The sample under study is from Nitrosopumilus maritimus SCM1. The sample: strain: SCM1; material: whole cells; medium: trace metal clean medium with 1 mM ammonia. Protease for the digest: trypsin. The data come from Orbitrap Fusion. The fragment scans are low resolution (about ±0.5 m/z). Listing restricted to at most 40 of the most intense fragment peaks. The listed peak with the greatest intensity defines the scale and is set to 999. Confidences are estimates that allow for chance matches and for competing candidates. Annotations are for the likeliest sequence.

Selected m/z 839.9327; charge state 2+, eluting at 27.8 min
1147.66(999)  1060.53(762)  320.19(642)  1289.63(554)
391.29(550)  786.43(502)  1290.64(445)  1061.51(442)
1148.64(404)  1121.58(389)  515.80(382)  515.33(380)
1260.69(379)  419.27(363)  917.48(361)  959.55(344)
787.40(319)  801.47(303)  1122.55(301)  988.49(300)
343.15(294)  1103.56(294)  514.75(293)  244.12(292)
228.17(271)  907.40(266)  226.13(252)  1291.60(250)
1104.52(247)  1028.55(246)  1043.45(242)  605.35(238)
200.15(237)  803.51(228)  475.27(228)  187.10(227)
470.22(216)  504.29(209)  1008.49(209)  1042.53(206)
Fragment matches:
605.35,y5
801.47,y7 +PV
959.55,y9 +GT
1060.53,y10 +T
1147.66,y11 +S
1260.69,y12 +I
320.19,b3 +FGD
419.27,b4 +V
1042.53,y10-H2O
187.10,b2-H2O
504.29,a5
1061.51,y10 M+1
1148.64,y11 M+1
Best hit: FGDVISTGTPVSIEEK
Est. probability: 90%
Modifications: none
Calculated monoisotopic mass: 1677.8461 Da
Mass error: +2.8 ppm
Intensity explained: 39%
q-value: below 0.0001
Source protein: Histidine kinase (Nmar_1247, A9A1G4)
Observed mass: 1677.851 Da
Order not fixed by the main ion series: F1-D3, G8-T9, P10-V11, S12-K16